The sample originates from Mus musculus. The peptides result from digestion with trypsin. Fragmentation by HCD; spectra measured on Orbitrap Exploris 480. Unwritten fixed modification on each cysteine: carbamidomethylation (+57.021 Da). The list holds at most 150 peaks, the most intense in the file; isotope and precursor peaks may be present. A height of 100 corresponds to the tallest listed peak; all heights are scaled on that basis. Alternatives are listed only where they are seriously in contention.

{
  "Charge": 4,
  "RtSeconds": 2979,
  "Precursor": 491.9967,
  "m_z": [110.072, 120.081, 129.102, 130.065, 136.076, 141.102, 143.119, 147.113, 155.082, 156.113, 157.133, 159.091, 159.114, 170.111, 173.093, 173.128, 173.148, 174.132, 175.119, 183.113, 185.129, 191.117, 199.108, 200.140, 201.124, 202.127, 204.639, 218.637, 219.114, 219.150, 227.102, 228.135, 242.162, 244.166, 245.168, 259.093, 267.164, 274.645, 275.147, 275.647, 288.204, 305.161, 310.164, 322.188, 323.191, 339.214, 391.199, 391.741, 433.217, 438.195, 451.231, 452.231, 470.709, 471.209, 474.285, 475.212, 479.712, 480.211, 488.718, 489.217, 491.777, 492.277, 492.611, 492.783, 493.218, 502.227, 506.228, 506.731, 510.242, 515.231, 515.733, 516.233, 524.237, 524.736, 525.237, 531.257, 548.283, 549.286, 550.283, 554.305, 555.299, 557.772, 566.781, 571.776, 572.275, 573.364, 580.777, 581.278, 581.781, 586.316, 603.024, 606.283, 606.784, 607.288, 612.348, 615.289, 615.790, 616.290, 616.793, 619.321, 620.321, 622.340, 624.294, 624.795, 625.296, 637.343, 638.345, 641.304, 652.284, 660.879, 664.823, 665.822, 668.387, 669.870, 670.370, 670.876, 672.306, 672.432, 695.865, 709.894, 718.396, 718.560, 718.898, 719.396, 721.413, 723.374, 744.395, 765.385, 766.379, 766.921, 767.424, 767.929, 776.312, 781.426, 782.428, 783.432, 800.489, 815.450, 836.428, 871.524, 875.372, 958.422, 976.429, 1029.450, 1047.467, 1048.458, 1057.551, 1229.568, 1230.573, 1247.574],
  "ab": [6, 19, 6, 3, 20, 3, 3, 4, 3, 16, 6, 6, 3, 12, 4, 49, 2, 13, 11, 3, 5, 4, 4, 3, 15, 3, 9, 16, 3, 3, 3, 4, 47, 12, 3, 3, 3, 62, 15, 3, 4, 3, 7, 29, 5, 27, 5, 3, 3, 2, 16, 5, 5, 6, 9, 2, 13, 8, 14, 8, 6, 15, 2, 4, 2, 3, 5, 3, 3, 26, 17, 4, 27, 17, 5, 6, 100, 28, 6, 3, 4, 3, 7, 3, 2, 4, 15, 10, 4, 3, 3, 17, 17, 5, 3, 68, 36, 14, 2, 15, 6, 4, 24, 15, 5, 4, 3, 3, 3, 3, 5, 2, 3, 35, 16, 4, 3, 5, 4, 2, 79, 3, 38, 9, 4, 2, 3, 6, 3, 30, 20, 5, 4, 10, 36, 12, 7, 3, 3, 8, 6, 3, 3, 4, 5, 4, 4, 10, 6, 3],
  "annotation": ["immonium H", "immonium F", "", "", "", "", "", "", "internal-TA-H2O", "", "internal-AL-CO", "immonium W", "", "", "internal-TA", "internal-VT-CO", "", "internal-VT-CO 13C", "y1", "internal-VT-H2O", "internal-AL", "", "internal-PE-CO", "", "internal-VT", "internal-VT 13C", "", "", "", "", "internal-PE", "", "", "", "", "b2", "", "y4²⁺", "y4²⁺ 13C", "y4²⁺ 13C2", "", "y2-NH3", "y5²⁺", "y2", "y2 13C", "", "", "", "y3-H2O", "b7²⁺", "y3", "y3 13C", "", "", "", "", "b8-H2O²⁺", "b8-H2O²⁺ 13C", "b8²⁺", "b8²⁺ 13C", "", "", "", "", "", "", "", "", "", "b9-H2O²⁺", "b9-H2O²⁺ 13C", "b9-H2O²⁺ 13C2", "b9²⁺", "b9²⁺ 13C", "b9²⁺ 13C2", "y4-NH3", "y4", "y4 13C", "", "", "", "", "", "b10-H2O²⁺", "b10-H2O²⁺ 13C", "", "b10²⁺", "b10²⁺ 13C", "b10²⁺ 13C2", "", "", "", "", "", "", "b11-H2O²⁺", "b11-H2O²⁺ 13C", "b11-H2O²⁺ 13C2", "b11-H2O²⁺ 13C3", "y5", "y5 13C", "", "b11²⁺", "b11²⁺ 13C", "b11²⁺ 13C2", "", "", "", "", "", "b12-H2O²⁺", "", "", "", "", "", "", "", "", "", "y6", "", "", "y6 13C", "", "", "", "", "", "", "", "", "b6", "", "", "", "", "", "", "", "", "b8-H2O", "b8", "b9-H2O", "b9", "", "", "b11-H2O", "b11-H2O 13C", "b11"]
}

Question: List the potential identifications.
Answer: EEWHGHVTALSVAPEFR
Certainty: 0.99

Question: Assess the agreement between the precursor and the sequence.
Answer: The m/z should be 491.9958 in theory, so the error is +1.8 ppm.

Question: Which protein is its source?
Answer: N-alpha-acetyltransferase 20 (Naa20, P61600), residues 68 to 84.